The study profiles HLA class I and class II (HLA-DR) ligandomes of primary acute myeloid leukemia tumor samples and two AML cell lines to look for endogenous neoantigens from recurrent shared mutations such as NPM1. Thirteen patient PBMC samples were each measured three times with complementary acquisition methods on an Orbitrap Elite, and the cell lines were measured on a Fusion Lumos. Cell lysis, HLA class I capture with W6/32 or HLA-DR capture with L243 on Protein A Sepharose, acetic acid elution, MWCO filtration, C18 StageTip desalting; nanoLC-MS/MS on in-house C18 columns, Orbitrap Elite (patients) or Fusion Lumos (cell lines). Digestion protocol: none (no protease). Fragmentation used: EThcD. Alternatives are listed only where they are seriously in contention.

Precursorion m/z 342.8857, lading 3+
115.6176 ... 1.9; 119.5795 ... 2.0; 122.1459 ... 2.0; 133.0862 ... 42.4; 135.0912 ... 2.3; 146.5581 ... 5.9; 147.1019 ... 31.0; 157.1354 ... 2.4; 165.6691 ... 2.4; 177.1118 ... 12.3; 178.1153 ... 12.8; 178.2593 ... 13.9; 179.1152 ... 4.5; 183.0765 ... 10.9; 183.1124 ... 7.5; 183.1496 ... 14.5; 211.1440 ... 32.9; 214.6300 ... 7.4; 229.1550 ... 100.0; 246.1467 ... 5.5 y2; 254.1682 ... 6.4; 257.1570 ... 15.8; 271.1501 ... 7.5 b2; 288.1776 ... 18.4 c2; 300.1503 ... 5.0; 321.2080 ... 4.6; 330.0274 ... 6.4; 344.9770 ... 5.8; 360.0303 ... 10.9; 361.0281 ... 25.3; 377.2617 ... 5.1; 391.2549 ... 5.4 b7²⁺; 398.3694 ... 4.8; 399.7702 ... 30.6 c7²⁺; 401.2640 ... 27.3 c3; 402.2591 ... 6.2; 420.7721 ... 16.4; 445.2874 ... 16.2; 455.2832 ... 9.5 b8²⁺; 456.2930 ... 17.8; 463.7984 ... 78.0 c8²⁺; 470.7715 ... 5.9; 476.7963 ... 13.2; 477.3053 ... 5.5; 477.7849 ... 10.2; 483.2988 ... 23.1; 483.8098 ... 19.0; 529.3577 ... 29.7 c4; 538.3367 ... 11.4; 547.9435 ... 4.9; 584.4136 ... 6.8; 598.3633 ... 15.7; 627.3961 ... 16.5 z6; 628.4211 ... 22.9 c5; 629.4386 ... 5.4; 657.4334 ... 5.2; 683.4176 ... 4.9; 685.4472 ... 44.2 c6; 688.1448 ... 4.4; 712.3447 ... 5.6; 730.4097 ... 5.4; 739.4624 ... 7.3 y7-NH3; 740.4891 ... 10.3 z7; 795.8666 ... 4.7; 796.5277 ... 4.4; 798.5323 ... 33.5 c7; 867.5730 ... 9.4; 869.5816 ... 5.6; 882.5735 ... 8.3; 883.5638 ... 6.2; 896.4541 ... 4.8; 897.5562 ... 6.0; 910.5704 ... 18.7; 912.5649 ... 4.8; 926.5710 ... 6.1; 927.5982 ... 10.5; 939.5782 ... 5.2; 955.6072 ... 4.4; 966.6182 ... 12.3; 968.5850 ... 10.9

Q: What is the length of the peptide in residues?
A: Residue count: 9.

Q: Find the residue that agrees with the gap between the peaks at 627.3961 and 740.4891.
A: gap=113.0930; residue=leucine or isoleucine (L/I); residue mass=113.0841

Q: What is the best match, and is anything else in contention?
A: NRLKVGLQV
Match probability: 0.99

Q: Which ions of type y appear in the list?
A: y2.

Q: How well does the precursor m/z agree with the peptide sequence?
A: Calculated m/z 342.8855 implies an error of +0.7 ppm.

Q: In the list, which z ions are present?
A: z6 and z7.